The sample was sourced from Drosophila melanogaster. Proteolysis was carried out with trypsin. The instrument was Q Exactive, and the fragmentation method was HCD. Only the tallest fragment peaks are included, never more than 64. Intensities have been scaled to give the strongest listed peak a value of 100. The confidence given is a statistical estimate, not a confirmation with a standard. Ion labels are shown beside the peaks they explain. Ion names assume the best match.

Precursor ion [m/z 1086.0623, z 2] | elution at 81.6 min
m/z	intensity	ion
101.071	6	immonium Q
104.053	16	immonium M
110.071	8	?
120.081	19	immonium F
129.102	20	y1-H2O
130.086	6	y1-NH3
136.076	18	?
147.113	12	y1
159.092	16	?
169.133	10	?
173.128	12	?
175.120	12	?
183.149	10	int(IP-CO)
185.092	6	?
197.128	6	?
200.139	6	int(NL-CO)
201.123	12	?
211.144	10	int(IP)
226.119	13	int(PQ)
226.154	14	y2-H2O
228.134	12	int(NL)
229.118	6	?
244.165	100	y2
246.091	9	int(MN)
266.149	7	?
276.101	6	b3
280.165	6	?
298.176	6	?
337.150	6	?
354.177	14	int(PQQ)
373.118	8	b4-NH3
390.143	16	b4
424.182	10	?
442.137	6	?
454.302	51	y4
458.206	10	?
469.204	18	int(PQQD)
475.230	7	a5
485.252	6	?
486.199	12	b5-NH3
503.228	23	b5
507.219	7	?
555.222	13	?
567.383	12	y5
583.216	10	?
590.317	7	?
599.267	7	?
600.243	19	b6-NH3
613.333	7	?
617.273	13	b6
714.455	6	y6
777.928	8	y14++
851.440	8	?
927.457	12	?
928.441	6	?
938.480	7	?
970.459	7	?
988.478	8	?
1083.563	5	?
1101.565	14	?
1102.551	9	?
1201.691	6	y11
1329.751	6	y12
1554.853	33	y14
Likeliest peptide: SGMNLNPQQDGTTLFIPIPK
P(correct): 99%
Next best: none
PTMs: none; Formula: C96H155N25O30S; Calculated monoisotopic mass: 2170.1092 Da; Intensity explained: 64%; Bond coverage: 11 of 19; Protein: Ribosome-recycling factor, mitochondrial (mRRF1, Q8T0M6); Position in protein: 157-176; Observed mass: 2170.110 Da